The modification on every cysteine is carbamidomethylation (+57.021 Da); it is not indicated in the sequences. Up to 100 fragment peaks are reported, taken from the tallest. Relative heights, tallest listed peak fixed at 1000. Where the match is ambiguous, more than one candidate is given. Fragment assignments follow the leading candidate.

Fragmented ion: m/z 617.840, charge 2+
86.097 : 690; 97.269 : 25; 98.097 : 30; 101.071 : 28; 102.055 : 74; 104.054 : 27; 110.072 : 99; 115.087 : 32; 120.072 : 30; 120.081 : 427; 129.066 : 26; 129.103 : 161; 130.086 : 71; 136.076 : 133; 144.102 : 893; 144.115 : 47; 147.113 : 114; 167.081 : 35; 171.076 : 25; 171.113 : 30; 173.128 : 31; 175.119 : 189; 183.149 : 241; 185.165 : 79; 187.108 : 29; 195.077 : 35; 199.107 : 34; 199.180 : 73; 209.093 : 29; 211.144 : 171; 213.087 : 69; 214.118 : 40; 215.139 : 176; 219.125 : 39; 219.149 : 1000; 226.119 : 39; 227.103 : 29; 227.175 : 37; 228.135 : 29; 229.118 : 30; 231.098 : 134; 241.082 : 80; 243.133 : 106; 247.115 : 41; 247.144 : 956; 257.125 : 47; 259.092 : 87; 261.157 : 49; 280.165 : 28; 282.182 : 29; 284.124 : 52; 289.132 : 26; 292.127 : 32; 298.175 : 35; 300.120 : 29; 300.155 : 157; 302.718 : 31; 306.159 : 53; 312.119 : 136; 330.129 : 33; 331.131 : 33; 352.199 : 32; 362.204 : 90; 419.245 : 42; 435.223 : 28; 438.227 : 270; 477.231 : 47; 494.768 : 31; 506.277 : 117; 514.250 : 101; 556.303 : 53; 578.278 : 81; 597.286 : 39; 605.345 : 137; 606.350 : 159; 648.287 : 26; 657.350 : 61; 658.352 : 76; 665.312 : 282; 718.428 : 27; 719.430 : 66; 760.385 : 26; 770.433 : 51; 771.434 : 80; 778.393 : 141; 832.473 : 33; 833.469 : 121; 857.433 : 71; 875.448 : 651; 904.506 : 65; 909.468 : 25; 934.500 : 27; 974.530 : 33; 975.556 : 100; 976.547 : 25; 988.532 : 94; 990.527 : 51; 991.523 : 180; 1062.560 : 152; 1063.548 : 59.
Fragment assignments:
  147.113 y1 +K
  261.157 y2 +N
  362.204 y3 +T
  477.231 y4 +D
  578.278 y5 +T
  665.312 y6 +S
  778.393 y7 +L
  875.448 y8 +P
  438.227 y8 2+
  988.532 y9 +I
  494.768 y9 2+
  247.144 b2 +FV
  129.103 y1-H2O
  130.086 y1-NH3
  648.287 y6-NH3
  760.385 y7-H2O
  857.433 y8-H2O
  219.149 a2
  183.149 internal IP-CO
  211.144 internal IP
  280.165 internal PLS-H2O
  298.175 internal PLS
  514.250 internal PLSTD
  86.097 immonium L/I
  120.081 immonium F
Candidates:
  FVIPLSTDTNK (99%)
Modified residues: none; Chemical formula: C56H91N13O18; Calculated monoisotopic mass: 1233.6605 Da; Cleavages seen: 9 of 10; From protein: HotDog ACOT-type domain-containing protein (CELE_T07D3.9, O16725); Position in protein: 84-94; Neutral mass: 1233.665 Da

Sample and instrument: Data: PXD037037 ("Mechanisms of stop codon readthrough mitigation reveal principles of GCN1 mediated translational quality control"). The study covers Caenorhabditis elegans and Homo sapiens. Proteolysis was carried out with trypsin. Fragmentation: HCD; instrument: Q Exactive HF.